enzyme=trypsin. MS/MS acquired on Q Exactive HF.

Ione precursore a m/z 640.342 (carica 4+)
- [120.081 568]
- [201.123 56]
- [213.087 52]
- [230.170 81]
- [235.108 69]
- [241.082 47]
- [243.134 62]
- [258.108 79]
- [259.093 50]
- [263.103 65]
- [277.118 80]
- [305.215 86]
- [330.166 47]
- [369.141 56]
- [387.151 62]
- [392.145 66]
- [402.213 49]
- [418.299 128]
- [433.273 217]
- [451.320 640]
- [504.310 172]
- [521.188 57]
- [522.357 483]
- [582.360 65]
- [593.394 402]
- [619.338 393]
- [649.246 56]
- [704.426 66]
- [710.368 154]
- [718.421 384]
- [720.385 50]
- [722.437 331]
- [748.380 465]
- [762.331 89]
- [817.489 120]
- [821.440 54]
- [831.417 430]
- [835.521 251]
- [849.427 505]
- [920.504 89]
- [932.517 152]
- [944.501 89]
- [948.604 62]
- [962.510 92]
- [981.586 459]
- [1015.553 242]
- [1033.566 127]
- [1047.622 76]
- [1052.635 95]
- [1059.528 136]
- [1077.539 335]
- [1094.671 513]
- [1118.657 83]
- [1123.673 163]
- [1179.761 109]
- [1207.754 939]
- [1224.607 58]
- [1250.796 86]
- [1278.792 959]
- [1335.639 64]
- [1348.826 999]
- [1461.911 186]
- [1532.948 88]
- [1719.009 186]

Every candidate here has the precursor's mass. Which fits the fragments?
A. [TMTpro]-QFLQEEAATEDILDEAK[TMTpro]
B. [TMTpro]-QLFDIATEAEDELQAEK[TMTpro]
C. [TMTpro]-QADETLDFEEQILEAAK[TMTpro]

Which one? C, [TMTpro]-QADETLDFEEQILEAAK[TMTpro]. Compare the matched b and y ions: 3 for A, 2 for B and 14 for C.

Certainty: 99%
Labelled peaks: 451.320 = y1 | 522.357 = y2 | 593.394 = y3 | 722.437 = y4 | 835.521 = y5 | 948.604 = y6 | 433.273 = b1 | 504.310 = b2 | 619.338 = b3 | 748.380 = b4 | 849.427 = b5 | 962.510 = b6 | 1077.539 = b7 | 1224.607 = b8 | 704.426 = y4-H2O | 831.417 = b5-H2O | 944.501 = b6-H2O | 1059.528 = b7-H2O | 1335.639 = b9-H2O | 720.385 = a4 | 235.108 = int DF-CO | 241.082 = int EE-H2O | 243.134 = int LE | 258.108 = int EQ | 259.093 = int EE | 263.103 = int DF | 277.118 = int FE | 330.166 = int TLD | 369.141 = int EEQ-H2O | 387.151 = int EEQ | 392.145 = int DFE | 521.188 = int DFEE | 120.081 = Imm-F | 305.215 = tag ion